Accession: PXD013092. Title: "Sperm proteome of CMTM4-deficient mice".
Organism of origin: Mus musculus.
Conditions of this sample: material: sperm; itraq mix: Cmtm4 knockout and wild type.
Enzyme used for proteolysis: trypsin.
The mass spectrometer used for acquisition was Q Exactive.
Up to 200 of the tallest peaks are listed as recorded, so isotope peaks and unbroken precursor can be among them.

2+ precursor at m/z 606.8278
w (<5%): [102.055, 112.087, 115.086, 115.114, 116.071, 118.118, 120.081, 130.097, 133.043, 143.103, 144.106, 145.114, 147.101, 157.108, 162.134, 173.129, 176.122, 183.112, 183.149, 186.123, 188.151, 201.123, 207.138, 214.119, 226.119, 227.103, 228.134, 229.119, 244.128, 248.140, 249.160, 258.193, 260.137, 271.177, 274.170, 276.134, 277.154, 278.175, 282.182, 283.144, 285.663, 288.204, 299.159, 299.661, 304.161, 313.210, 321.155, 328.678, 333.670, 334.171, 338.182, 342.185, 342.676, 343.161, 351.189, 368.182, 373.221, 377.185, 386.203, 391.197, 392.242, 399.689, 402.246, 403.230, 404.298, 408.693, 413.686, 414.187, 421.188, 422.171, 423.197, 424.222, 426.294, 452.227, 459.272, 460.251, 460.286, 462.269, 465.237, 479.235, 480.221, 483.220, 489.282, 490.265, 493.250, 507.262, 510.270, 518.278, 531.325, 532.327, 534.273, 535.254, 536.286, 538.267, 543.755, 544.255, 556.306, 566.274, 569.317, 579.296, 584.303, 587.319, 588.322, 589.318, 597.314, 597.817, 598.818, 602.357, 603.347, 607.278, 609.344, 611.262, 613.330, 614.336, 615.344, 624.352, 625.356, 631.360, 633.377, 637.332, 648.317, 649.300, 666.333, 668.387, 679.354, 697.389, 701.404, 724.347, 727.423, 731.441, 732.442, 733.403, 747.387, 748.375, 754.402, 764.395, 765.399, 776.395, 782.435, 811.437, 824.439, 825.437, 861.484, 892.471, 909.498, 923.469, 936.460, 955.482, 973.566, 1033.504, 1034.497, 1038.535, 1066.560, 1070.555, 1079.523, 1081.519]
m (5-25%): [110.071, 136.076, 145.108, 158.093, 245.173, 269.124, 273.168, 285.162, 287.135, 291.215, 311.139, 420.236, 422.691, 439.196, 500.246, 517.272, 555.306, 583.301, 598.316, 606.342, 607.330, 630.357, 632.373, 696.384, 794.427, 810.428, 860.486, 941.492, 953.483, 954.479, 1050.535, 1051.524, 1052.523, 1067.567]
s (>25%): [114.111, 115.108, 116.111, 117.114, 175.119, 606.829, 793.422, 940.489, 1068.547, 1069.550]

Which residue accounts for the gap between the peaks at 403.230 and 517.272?
Measured gap 114.042 versus residue mass 114.043: a match to asparagine (N).

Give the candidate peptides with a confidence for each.
(itraq4)-QFYINVER
Match probability: 99%

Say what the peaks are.
114.111 = reporter; 117.114 = reporter; 940.489 = y7; 115.108 = reporter; 175.119 = y1; 116.111 = reporter; 606.829 = prec(2+); 793.422 = y6; 273.168 = b1; 145.108 = whole tag; 941.492 = y7 13C; 583.301 = b3; 598.316 = prec-NH3(2+); 810.428 = b5; 630.357 = y5; 517.272 = y4; 136.076 = immonium Y; 420.236 = b2; 607.330 = prec(2+) 13C; 245.173 = a1; 555.306 = a3; 500.246 = y4-NH3; 696.384 = b4; 158.093 = y1-NH3; 311.139 = int(FY); 794.427 = y6 13C; 287.135 = y2-NH3; 391.197 = int(YIN); 228.134 = int(IN); 584.303 = b3 13C; 283.144 = int(FY-CO); 386.203 = y3-NH3; 598.818 = prec-NH3(2+) 13C; 538.267 = int(FYIN); 186.123 = int(NV-CO); 304.161 = y2; 403.230 = y3; 229.119 = int(VE); 811.437 = b5 13C; 115.114 = reporter; 631.360 = y5 13C; 923.469 = y7-NH3; 909.498 = b6; 112.087 = immonium R-NH3; 249.160 = int(YI-CO); 214.119 = int(NV); 201.123 = int(VE-CO); 668.387 = a4; 424.222 = int(FYI); 613.330 = y5-NH3; 120.081 = immonium F; 277.154 = int(YI); 102.055 = immonium E; 392.242 = a2; 697.389 = b4 13C; 776.395 = y6-NH3; 490.265 = int(YINV); 343.161 = int(NVE); 566.274 = b3-NH3; 118.118 = reporter 13C; 892.471 = b6-NH3; 157.108 = y1-H2O; 518.278 = y4 13C; 176.122 = y1 13C; 679.354 = b4-NH3; 274.170 = b1 13C; 782.435 = a5; 1038.535 = b7; 556.306 = a3 13C

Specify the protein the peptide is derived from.
Eukaryotic initiation factor 4A-I (Eif4a1, P60843), residues 248 to 255; number of other genes with the same peptide: 1.

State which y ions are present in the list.
y1, y2, y3, y4, y5, y6 and y7.

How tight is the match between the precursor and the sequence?
That is an error of -0.8 ppm, since the calculated m/z is 606.8283.